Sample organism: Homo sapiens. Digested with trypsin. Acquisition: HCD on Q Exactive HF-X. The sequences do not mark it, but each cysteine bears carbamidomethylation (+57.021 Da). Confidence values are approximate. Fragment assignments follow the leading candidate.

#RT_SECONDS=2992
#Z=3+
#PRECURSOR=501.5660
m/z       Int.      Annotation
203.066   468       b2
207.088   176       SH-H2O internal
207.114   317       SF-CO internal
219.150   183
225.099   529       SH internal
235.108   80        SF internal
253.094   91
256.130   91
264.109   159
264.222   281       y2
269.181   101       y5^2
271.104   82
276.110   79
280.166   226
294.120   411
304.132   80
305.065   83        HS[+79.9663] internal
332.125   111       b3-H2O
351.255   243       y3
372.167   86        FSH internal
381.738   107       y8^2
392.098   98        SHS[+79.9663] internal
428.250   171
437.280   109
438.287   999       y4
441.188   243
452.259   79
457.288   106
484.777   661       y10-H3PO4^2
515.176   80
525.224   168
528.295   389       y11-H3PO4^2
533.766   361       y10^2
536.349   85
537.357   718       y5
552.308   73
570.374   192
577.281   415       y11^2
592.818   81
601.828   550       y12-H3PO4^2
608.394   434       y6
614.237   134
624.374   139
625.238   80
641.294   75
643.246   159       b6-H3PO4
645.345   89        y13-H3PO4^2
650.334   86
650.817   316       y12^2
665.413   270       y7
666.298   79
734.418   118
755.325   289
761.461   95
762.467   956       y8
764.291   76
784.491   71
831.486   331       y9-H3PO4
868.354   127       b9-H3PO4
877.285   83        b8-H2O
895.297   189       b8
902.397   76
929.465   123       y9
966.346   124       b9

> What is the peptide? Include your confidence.
DSFSHS[+79.9663]PGAVSSLK[+4.0251]
Conf.: almost certain, 99%

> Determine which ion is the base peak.
It is y4 at m/z 438.287: the last 4 residues (SSLK), charge 1+.

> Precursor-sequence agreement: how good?
Calculation gives m/z 501.5657, hence an error of +0.6 ppm.

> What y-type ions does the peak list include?
y2, y3, y4, y5, y6, y7, y8, y9, y10, y11 and y12.

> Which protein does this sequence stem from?
WD repeat and coiled-coil-containing protein (WDCP, Q9H6R7), residues 685 to 698.